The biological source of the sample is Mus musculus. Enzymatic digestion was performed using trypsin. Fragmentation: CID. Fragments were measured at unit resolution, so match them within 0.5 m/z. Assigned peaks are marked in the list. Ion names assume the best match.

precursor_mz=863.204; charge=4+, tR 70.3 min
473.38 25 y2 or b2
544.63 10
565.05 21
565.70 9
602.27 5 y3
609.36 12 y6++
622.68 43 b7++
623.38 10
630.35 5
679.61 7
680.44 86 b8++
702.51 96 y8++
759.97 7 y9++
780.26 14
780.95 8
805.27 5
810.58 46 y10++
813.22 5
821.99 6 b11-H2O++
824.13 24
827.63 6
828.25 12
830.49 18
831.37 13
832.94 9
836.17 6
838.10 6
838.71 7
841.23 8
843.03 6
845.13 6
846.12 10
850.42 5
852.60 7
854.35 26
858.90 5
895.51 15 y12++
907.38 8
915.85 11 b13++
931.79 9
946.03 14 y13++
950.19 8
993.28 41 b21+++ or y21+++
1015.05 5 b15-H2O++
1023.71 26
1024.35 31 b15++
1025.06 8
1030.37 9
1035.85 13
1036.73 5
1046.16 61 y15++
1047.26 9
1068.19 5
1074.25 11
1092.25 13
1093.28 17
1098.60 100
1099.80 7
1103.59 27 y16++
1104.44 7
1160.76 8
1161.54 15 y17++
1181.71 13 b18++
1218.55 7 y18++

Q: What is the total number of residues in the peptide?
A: Residues: 23.

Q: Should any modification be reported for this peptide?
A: Yes. The peptide carries the following: a TMT 6/10/11-plex tag on the N-terminus, a TMT 6/10/11-plex tag on K5, a TMT 6/10/11-plex tag on K19 and a TMT 6/10/11-plex tag on K23.

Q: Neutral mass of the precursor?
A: 3448.787 Da, the result of (m/z minus 1.00728) times 4.

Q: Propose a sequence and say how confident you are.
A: (tmt)-DQALK(tmt)DDDAETGLTDGEEK(tmt)EEPK(tmt) (firm, 99%)

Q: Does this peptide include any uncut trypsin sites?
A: Number missed: 2, directly after K5 and K19.

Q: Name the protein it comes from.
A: Synaptotagmin-1 (Syt1, P46096), residues 115 to 137.

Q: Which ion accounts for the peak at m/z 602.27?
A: The peak at m/z 602.27 comes from y3, that is, the last 3 residues (EPK), charge 1+.